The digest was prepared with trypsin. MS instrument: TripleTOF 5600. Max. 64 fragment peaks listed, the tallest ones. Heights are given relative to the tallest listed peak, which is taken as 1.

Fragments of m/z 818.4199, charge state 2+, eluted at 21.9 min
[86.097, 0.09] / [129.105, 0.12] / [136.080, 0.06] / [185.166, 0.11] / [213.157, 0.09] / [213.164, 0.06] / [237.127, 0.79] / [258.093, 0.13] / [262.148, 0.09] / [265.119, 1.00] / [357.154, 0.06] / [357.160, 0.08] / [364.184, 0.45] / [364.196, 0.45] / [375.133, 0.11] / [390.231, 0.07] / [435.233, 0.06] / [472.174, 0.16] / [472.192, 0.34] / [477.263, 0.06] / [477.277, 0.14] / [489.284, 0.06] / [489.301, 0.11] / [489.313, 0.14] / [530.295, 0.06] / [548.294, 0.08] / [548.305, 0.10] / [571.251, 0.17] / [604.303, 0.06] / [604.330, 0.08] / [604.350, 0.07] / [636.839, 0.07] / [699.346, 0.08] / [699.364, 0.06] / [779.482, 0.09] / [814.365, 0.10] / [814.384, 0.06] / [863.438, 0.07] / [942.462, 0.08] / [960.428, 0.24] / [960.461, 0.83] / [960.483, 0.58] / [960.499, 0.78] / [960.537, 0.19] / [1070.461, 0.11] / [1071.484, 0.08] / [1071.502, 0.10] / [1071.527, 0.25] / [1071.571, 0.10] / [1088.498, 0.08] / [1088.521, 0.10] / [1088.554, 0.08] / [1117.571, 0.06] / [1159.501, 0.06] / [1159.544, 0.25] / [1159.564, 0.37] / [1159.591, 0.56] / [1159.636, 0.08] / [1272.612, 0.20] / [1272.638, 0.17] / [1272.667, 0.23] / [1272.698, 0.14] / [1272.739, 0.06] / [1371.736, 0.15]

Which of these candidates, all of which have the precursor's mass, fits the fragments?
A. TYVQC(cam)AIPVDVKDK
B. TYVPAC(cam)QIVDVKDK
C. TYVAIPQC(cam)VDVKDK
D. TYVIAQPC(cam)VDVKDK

D: TYVIAQPC(cam)VDVKDK. b and y ion matches: 8 for A, 8 for B, 11 for C and 14 for D.

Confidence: 99%
Annotated peaks:
y3 +KDK 390.23
y4 +V 489.30
y5 +D 604.33
y7 +C(cam)V 863.44
y8 +P 960.48
y9 +Q 1088.55
y10 +A 1159.59
y11 +I 1272.67
y11++ 636.84
y12 +V 1371.74
b2 +TY 265.12
b3 +V 364.18
b4 +I 477.28
b5 +A 548.31
y8-H2O 942.46
y9-NH3 1071.50
b5-H2O 530.30
a2 237.13
int(PC(cam)) 258.09
int(PC(cam)V) 357.16
int(C(cam)VD) 375.13
imm L/I 86.10